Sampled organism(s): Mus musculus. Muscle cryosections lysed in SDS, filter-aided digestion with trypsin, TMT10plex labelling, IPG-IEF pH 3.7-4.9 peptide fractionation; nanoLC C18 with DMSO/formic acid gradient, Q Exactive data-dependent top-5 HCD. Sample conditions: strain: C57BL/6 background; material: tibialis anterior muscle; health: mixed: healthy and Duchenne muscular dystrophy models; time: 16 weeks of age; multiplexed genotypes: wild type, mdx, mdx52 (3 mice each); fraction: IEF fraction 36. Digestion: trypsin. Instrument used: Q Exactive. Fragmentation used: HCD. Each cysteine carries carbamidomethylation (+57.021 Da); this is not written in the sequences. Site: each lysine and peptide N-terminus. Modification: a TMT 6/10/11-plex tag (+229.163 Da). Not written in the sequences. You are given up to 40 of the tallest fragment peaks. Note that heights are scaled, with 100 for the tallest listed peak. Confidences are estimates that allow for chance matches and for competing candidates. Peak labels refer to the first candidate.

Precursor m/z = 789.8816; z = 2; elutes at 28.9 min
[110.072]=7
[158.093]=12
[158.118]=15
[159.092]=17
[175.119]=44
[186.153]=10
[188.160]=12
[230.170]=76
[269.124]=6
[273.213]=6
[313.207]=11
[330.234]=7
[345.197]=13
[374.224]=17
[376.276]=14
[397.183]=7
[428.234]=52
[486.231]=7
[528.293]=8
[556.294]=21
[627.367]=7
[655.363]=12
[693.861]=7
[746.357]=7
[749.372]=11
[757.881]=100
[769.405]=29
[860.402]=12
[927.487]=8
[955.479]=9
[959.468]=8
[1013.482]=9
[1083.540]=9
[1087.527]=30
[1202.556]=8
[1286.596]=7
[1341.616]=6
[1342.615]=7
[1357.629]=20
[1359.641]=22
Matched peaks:
158.093,y1-NH3
159.092,W immonium
175.119,y1
230.170,cleaved tag
428.234,b2-CH4SO
556.294,b3-CH4SO
655.363,b4-CH4SO
746.357,y5
757.881,precursor-CH4SO^2+
769.405,b5-CH4SO
860.402,y6
955.479,b6-CH4SO
959.468,y7
1083.540,b7-CH4SO
1087.527,y8
1202.556,y9
Suggested sequence: M[+15.9949]DQVNWQQER
Confidence in the match: 99%
Precursor mass error: +1.7 ppm | Backbone bonds with an ion: 6 of 9 | Organism: Mus musculus